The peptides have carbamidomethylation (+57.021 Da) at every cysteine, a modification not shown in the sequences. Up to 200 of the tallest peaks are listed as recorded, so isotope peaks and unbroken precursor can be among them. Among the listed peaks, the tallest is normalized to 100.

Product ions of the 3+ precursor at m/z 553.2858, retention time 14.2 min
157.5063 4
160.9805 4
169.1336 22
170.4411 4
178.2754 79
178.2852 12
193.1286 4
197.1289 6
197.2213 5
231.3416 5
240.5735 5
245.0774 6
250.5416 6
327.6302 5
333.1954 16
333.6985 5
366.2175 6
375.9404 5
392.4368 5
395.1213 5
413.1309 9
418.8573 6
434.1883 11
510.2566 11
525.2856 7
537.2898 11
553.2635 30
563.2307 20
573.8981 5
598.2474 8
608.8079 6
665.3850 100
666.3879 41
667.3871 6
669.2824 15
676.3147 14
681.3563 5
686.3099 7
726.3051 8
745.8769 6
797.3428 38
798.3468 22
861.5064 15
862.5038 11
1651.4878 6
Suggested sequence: APEGGEGAQPVPGHARK
Certainty: good, 90%
Modifications: none
Theoretical neutral mass: 1656.8332 Da
Bond coverage: 4 of 16
Organism: Homo sapiens
Precursor neutral mass: 1656.836 Da
Residues whose order the peaks leave open: A1-G7, P10-V11, P12-K17
Annotation: 665.3850 y_6, 333.1954 y_6++, 861.5064 y_8, 598.2474 b_7, 669.2824 b_8, 797.3428 b_9, 333.6985 y_6++ isotope, 666.3879 y_6 isotope, 667.3871 y_6 2nd isotope, 798.3468 b_9 isotope, 862.5038 y_8 isotope

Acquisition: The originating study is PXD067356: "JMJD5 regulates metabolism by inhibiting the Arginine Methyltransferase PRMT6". The study's record names Homo sapiens and Mus musculus. Recorded for this sample: genotype: JMJD5 wild type. The peptides come from proteins digested with trypsin. Recorded with HCD fragmentation (instrument: Orbitrap Fusion Lumos).